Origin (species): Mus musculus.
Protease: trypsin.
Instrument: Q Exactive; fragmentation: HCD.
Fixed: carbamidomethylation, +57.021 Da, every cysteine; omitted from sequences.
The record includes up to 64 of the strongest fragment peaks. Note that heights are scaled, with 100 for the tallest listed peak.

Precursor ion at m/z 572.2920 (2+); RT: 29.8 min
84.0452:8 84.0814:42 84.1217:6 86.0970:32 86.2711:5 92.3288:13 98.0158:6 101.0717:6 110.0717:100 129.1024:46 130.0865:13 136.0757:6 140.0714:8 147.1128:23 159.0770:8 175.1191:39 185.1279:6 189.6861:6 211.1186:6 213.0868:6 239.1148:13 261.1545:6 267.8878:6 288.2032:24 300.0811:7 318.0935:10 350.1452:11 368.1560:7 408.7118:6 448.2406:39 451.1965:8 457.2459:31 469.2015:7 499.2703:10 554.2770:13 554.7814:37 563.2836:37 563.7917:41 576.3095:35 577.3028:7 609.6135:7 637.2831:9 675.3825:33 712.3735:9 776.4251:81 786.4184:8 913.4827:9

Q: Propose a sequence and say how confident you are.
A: ETHTVNSLSR [0.99]

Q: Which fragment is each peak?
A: 84.0452 = E-H2O immonium, 86.0970 = L/I immonium, 110.0717 = H immonium, 175.1191 = y1, 211.1186 = int. TH-CO, 213.0868 = b2-H2O, 239.1148 = int. TH, 350.1452 = b3-H2O, 368.1560 = b3, 448.2406 = y8-H2O^2, 451.1965 = b4-H2O, 457.2459 = y8^2, 469.2015 = b4, 563.2836 = parent-H2O^2, 576.3095 = y5, 675.3825 = y6, 776.4251 = y7, 913.4827 = y8

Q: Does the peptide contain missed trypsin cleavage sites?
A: None were missed.

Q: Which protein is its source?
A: E3 ubiquitin-protein ligase UHRF1 (Uhrf1, Q8VDF2), residues 12 to 21.